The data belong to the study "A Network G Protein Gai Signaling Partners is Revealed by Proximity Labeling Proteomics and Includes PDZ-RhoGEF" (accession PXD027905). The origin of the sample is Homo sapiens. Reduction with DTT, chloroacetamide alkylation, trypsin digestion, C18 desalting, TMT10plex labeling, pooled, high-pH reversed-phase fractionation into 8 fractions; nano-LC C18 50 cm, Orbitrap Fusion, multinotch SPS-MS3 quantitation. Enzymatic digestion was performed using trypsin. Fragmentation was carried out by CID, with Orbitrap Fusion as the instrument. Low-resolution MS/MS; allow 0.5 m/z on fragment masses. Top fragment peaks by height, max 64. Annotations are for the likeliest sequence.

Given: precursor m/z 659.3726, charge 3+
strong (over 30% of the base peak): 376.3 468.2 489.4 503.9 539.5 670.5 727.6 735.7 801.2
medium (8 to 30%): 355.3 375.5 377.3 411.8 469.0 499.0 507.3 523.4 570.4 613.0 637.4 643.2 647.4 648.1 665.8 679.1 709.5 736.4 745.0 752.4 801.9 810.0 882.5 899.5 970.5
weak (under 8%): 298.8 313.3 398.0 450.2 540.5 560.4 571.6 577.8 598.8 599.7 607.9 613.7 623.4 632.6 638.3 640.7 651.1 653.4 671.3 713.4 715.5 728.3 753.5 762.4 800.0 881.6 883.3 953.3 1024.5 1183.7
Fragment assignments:
298.8  b(4)(2+)
355.3  b(5)(2+)
376.3  y(1)
377.3  y(1)+i
411.8  b(6)(2+)
468.2  b(7)(2+)
503.9  b(8)(2+)
523.4  y(2)
539.5  b(9)(2+)
577.8  y(8)(2+)
613.0  b(10)(2+)
637.4  y(3)
638.3  y(3)+i
670.5  b(11)(2+)
709.5  b(5)
727.6  b(12)(2+)
752.4  y(4)
753.5  y(4)+i
801.2  b(13)(2+)
882.5  y(5)-NH3
883.3  y(5)-NH3+i
899.5  y(5)
970.5  y(6)
1024.5  y(7)-NH3
Best hit: (+229.16)-GGHDIILAAFDNFK(+229.16) [0.99]
Elemental formula: C86[13C]8H144N20[15N]2O24 | Error: +1.4 ppm | Explained intensity: 60% | Backbone bonds with an ion: 10 of 13 | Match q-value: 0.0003 | Protein match: Formin-like protein 1 (FMNL1, O95466) | Taxon: Homo sapiens